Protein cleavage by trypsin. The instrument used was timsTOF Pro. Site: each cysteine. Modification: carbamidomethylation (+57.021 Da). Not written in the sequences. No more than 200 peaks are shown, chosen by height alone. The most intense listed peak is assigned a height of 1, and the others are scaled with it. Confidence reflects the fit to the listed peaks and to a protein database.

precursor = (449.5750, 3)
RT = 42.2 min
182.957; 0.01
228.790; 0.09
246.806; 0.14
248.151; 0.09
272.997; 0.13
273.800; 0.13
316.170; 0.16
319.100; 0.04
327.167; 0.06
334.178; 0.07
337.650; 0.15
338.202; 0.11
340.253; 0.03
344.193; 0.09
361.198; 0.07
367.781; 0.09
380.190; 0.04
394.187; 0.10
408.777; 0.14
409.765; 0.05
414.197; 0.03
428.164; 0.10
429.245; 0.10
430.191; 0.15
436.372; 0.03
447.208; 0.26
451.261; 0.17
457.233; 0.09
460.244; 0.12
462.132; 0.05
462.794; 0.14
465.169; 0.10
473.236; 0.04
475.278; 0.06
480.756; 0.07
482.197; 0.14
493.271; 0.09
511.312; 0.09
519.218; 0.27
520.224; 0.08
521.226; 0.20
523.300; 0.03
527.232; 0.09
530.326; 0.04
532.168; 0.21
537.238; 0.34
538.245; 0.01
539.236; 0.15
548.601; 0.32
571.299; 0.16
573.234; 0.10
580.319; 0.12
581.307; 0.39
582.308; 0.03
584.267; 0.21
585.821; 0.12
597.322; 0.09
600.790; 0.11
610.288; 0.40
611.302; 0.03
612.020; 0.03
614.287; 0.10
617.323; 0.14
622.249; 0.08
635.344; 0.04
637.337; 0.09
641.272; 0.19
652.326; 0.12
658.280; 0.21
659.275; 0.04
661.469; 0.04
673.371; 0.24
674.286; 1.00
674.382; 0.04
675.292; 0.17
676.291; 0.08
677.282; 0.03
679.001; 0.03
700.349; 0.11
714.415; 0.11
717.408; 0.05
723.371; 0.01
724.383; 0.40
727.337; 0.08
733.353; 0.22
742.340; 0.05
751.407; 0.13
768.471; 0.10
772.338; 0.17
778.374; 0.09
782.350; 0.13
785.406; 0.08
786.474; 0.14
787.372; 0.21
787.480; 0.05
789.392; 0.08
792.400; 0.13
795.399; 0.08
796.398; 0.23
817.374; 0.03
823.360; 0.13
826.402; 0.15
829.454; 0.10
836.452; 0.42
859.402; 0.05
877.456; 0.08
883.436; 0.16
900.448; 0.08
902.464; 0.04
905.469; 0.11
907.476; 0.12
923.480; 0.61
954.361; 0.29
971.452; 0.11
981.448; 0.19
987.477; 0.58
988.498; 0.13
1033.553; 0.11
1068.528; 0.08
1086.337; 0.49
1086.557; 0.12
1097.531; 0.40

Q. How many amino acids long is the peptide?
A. Residues: 11.

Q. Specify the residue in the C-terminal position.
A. The residue is lysine (K).

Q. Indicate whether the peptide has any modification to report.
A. Yes, list oxidation on M9.

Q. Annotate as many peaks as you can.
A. 537.238: y4, 674.286: y5 +H, 337.650: y5 2+, 787.372: y6 +I, 394.187: y6 2+, 900.448: y7 +L, 987.477: y8 +S, 617.323: y10 2+ +FV, 1086.557: b9, 344.193: y3-CH4SO, 519.218: y4-H2O, 610.288: y5-CH4SO, 723.371: y6-CH4SO, 836.452: y7-CH4SO, 883.436: y7-NH3, 429.245: b4-H2O, 1068.528: b9-H2O, 380.190: int. IHE, 451.261: int. SLIH, 493.271: int. LIHE, 520.224: y4-H2O isotope, 538.245: y4 isotope, 675.292: y5 isotope, 676.291: y5 2nd isotope

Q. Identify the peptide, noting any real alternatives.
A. IFVSLIHEM(ox)NK (confidence 0.99)

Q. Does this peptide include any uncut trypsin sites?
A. No missed cleavages.

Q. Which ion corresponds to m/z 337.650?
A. The ion observed at m/z 337.650 is y5 2+. It represents the last 5 residues (HEMNK), charge 2+.

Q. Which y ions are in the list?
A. y4, y5, y6, y7, y8 and y10.